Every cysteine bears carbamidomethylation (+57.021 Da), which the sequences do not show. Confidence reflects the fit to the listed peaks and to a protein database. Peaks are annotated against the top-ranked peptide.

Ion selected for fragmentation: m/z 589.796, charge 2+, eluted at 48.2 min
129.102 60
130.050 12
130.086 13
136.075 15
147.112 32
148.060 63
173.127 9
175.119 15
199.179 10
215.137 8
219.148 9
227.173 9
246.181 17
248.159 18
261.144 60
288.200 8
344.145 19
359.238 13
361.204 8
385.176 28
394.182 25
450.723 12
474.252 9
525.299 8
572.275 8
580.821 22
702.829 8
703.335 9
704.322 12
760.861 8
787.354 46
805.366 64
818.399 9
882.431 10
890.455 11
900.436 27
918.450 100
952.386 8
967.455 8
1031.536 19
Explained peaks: 130.050: y1-H2O, 148.060: y1, 199.179: internal-LL-CO, 215.137: internal-TL, 227.173: internal-LL, 261.144: y2, 394.182: b9-H2O 2+, 450.723: b10-H2O 2+, 704.322: b8, 787.354: b9-H2O, 805.366: b9, 890.455: a10, 900.436: b10-H2O, 918.450: b10, 1031.536: b11
Ranked matches:
  KDGSASGTTLLE: 90%
Modified residues: none
Chemical formula: C48H83N13O21
Calculated mass: 1177.5826 Da
Share of listed intensity explained: 56%
Bonds covered: 4 of 11
Measured neutral mass: 1177.577 Da

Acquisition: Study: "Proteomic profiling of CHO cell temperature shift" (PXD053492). Organism of origin: Cricetulus griseus. Sample details: strain: CHO-K1 (monoclonal antibody producing); material: cells; medium: SFM-II; treatment: temperature shift to 31 °C. The digestion used trypsin. Acquired on Orbitrap Eclipse with HCD.